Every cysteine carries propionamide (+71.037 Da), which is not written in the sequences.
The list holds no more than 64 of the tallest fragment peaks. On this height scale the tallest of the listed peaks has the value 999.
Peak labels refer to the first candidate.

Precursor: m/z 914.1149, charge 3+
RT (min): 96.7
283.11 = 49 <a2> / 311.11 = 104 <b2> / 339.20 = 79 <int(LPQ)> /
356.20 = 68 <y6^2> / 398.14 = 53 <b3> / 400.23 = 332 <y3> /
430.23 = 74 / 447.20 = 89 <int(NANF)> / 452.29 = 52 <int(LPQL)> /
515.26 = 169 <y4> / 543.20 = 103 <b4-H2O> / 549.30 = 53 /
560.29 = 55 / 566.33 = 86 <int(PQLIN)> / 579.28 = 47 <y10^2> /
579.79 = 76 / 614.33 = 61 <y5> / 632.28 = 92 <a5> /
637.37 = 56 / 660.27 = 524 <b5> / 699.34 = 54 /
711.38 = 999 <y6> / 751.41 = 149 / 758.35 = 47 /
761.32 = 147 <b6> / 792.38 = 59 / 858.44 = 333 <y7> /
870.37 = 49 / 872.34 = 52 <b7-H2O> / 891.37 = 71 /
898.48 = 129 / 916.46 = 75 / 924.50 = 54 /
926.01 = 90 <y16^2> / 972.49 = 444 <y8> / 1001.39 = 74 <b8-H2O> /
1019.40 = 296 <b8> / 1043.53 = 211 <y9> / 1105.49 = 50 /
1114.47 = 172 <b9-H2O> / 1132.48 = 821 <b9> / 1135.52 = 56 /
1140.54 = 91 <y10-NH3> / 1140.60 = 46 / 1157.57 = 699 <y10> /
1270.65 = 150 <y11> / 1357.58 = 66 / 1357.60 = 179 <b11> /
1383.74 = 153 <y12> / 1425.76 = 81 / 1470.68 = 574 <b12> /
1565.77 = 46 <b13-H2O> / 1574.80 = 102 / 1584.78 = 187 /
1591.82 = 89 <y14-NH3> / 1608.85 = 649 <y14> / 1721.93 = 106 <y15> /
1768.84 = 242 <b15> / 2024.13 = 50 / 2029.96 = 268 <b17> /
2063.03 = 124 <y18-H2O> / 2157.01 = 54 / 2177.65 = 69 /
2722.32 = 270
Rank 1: M[Oxidation]YSYVTEELPQLINANFPVDPQR
Probability correct: 0.99
Formula: C123H186N30O39S | Calculated monoisotopic mass: 2739.3214 Da | Bonds covered: 17 of 22 | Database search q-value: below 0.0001 | Source protein: S-formylglutathione hydrolase (ESD, P10768) | Location: 120-142 | Taxon: Homo sapiens | Neutral mass: 2739.323 Da

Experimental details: Sample species: Homo sapiens. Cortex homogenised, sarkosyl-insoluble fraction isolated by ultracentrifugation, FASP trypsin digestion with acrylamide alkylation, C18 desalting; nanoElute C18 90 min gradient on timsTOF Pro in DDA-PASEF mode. Conditions of this sample: material: cerebral cortex; clinical group: Alzheimer disease; extract: sarkosyl-insoluble fraction. Enzyme used for proteolysis: trypsin. The peptides were measured on timsTOF Pro.